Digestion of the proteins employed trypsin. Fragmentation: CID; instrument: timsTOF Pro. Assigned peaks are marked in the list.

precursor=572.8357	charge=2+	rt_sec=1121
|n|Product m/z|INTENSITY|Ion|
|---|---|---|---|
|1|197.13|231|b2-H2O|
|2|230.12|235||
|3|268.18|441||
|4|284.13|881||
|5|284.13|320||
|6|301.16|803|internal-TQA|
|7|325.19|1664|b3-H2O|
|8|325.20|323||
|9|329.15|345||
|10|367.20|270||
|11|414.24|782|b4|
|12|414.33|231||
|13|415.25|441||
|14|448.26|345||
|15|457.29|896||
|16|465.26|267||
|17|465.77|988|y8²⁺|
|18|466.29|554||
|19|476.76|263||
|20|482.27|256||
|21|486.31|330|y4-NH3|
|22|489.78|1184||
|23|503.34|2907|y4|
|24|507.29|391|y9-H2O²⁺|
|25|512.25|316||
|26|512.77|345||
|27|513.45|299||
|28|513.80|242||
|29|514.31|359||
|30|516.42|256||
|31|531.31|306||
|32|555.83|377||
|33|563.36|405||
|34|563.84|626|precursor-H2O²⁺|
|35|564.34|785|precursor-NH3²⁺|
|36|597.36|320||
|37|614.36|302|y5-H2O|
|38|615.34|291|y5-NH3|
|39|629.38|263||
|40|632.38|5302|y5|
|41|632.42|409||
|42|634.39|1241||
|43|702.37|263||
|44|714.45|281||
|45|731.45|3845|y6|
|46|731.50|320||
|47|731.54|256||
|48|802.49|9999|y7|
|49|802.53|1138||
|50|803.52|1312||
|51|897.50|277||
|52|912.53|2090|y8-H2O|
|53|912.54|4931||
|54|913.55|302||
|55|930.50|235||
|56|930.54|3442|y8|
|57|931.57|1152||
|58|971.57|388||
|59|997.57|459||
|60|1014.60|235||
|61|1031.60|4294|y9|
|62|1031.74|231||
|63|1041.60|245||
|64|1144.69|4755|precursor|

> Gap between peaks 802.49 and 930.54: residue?
The gap equals 128.05 and corresponds to glutamine (Q), which has a residue mass of 128.06.

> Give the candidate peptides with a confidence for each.
LTQAVESLKR (prob. 0.99)

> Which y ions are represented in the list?
y4, y5, y6, y7, y8 and y9.

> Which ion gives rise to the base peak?
The ion at m/z 802.49 is y7, corresponding to the last 7 residues (AVESLKR), charge 1+.

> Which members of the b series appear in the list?
b4.